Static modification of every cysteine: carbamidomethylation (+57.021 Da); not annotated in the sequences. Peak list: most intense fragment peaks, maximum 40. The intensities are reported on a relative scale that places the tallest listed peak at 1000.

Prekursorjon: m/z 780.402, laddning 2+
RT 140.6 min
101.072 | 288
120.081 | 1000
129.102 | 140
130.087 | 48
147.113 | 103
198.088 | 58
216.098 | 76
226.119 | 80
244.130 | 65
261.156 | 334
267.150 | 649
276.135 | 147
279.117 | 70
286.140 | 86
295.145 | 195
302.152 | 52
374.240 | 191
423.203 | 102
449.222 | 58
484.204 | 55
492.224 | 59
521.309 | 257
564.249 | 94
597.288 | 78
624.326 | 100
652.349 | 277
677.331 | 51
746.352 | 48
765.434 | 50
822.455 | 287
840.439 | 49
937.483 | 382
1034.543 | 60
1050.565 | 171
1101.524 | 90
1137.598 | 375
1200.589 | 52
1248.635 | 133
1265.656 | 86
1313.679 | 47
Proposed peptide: FFQSLDGIMFINK (0.99)
Mods: none
Elemental formula: C74H110N16O19S
Monoisotopic mass: 1558.7854 Da
Protein: Serine protease inhibitor Kazal-type 5 (SPINK5, Q9NQ38)
Position in protein: 50-62
Interpreted peaks: 101.072 = Imm-Q, 120.081 = Imm-F, 129.102 = y(1)-H2O, 130.087 = y(1)-NH3, 147.113 = y(1), 198.088 = internal QS-H2O, 216.098 = internal QS, 244.130 = y(2)-NH3, 261.156 = y(2), 267.150 = a(2), 276.135 = internal FQ, 279.117 = internal MF, 286.140 = internal LDG, 295.145 = b(2), 302.152 = internal GIM, 374.240 = y(3), 423.203 = b(3), 449.222 = internal GIMF, 492.224 = b(4)-H2O, 521.309 = y(4), 624.326 = y(11)-H2O^2+, 652.349 = y(5), 765.434 = y(6), 822.455 = y(7), 937.483 = y(8), 1050.565 = y(9), 1137.598 = y(10), 1248.635 = y(11)-NH3, 1265.656 = y(11)

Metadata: The analysed material came from Homo sapiens. Recorded for this sample: material: stimulated saliva; extract: LysC and trypsin digest; method: nano-LC C18 reversed phase, Q Exactive HF, top12 DDA HCD. Proteolytic enzyme: trypsin. Fragmentation = HCD.